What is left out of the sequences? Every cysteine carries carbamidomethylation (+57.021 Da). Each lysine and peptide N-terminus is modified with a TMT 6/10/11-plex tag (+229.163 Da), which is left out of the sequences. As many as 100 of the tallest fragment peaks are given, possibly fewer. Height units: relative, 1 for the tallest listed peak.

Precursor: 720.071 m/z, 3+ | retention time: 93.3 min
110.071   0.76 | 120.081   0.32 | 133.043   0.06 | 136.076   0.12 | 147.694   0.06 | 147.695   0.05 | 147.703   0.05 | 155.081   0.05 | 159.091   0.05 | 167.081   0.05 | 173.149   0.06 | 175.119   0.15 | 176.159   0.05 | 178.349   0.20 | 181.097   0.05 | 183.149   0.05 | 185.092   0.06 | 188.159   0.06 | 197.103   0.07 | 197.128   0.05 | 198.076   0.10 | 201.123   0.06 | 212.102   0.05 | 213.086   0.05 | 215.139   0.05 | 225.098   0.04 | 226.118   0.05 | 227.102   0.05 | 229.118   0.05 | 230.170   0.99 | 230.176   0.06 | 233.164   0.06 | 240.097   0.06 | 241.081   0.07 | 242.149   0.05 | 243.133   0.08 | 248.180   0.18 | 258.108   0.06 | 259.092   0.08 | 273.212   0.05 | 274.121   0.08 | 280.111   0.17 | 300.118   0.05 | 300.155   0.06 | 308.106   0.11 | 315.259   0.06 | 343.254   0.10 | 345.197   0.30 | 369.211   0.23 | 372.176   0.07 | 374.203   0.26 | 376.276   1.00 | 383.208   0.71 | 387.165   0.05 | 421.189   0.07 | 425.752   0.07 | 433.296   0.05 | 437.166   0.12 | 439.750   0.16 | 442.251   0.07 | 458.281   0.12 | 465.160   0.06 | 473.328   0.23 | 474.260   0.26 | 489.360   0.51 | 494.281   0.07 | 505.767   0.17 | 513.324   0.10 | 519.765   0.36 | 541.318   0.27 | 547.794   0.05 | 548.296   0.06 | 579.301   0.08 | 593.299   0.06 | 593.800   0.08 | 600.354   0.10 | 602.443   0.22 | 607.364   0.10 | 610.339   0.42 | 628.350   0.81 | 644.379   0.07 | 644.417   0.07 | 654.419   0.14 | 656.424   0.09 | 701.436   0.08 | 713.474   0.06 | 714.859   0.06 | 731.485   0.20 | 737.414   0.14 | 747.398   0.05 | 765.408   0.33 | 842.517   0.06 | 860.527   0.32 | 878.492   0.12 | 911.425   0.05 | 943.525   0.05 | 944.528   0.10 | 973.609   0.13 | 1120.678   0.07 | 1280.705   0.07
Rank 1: DPVSHICFIEEIIK
Estimated probability: 0.99
Could also be: none in contention
PTMs: only the fixed ones
Molecular formula: C93[13C]8H162N20[15N]2O27S
Calculated monoisotopic mass: 2157.1910 Da
Explained intensity: 68%
Protein: Conserved oligomeric Golgi complex subunit 5 (Cog5, Q8C0L8)
Organism: Mus musculus
Observed mass: 2157.191 Da
Peak assignments:
* 110.071 = immonium H
* 120.081 = immonium F
* 133.043 = immonium C(cam)
* 197.103 = internal SH-CO
* 197.128 = internal PV
* 215.139 = internal IE-CO
* 225.098 = internal SH
* 230.170 = whole tag
* 241.081 = internal EE-H2O
* 243.133 = internal IE
* 259.092 = internal EE
* 274.121 = internal IC
* 280.111 = internal CF-CO
* 308.106 = internal CF
* 345.197 = b1
* 372.176 = internal IEE
* 374.203 = b5-H2O++
* 376.276 = y1
* 383.208 = b5++
* 421.189 = internal ICF
* 439.750 = b6++
* 442.251 = b2
* 489.360 = y2
* 513.324 = a3
* 519.765 = b7++
* 541.318 = b3
* 593.299 = b8++
* 593.800 = b8++ isotope
* 600.354 = a4
* 602.443 = y3
* 610.339 = b4-H2O
* 628.350 = b4
* 713.474 = y4-H2O
* 731.485 = y4
* 737.414 = a5
* 747.398 = b5-H2O
* 765.408 = b5
* 842.517 = y5-H2O
* 860.527 = y5
* 878.492 = b6
* 973.609 = y6
* 1120.678 = y7
* 1280.705 = y8

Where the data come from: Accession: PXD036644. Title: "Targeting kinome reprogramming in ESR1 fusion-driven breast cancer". Species listed for the study: Homo sapiens and Mus musculus. The sample: material: patient-derived xenograft tumor; clinical group: ER-positive breast cancer; fraction: 05. The protease used was trypsin. Recorded with HCD fragmentation (instrument: LTQ Orbitrap).